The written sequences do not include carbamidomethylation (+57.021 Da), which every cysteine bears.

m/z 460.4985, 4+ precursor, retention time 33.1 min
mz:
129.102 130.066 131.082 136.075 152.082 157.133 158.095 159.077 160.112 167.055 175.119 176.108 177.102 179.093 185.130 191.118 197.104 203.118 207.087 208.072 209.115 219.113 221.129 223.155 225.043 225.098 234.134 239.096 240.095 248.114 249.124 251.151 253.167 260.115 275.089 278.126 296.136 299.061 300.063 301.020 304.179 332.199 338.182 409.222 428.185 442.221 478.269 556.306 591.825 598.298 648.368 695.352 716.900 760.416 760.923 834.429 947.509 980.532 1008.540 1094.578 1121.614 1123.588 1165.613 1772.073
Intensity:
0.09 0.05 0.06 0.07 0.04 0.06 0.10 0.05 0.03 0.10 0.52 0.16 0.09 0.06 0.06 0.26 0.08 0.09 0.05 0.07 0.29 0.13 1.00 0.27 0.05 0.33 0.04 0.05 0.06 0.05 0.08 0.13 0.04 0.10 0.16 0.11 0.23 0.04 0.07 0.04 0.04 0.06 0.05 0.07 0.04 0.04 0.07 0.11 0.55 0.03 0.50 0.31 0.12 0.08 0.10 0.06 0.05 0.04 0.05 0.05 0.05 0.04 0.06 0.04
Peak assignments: [(131.082, "AS-CO internal"), (157.133, "IA-CO internal"), (158.095, "y1-NH3"), (159.077, "AS internal"), (175.119, "y1"), (185.130, "IA internal"), (191.118, "FA-CO internal"), (197.104, "SH-CO internal"), (207.087, "SH-H2O internal"), (219.113, "FA internal"), (221.129, "a2"), (223.155, "HI-CO internal"), (225.098, "SH internal"), (249.124, "b2"), (251.151, "HI internal"), (278.126, "ASH-H2O internal"), (296.136, "ASH internal"), (332.199, "IAF internal"), (338.182, "SHI internal"), (409.222, "ASHI internal"), (478.269, "y11+++"), (556.306, "y8++"), (591.825, "y9++"), (598.298, "y4"), (648.368, "y10++"), (695.352, "y5"), (716.900, "y11++"), (760.416, "y12++"), (760.923, "y12++ isotope"), (834.429, "y6-NH3"), (947.509, "y7-NH3"), (1094.578, "y8-NH3"), (1165.613, "y9-NH3")]
Suggested sequence: TFASHIAFLRPFFER
Reliability: high, 99%
Mods: none
Molecular formula: C89H127N23O20
Calculated monoisotopic mass: 1837.9628 Da
Precursor mass error: +1.2 ppm
Share of listed intensity explained: 73%
Backbone bonds with an ion: 9 of 14
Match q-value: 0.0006
Source protein: Transcriptional regulator, MarR family (NITMOv2_0471, A0A0K2G8K2)
Residues: 111-125
Organism: Nitrospira moscoviensis
Neutral mass: 1837.965 Da
Order taken from the database: T1-F2, F8-R10, F12-E14

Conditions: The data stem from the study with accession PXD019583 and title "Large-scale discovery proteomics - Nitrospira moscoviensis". The biological source of the sample is Nitrospira moscoviensis. Sample conditions: strain: M-1; genome: NZ_CP011801.1; material: cells; medium: NOB mineral salts medium with nitrite; setting: membrane bioreactor, steady state; extract: membrane protein fraction (DDM solubilised). Protease for the digest: trypsin. What were the spectra measured on? Q Exactive.